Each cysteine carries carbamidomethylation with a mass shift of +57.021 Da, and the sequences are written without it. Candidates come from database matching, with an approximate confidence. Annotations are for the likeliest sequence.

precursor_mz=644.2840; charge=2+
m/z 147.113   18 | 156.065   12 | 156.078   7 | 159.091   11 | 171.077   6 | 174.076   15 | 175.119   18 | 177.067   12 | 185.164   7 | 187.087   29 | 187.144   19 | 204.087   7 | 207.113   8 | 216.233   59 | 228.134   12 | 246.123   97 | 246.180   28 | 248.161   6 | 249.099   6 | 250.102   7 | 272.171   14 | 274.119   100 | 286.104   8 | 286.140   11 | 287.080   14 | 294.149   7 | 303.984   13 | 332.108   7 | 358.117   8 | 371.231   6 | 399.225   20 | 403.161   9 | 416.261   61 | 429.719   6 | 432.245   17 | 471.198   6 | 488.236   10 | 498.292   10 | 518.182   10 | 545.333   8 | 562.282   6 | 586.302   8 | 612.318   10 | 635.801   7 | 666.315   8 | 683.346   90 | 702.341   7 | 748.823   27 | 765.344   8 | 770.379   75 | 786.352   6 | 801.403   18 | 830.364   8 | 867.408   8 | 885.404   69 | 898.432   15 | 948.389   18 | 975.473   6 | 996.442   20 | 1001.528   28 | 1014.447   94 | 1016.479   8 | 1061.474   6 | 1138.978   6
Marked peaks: y1+ +R at 175.119, y2+ +P at 272.171, y6+ at 683.346, y7+ +S at 770.379, y8+ +D at 885.404, y9+ +E at 1014.447, b2+ +SW at 274.119, b3+ +E at 403.161, b4+ +D at 518.182, y6-NH3+ at 666.315, y9-H2O+ at 996.442, a2+ at 246.123, int EDS at 332.108, immonium W at 159.091
Possible identities:
1) SWEDSPGEQPR | 99%
PTMs: none
Theoretical neutral mass: 1286.5527 Da
Mass error: +0.5 ppm
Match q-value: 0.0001
Organism: Bos taurus
Residues the ladder does not order: S1-W2, P6-Q9

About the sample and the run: The origin of the sample is Bos taurus. For digestion, trypsin was used. Instrument used: Q Exactive. Fragmentation used: HCD.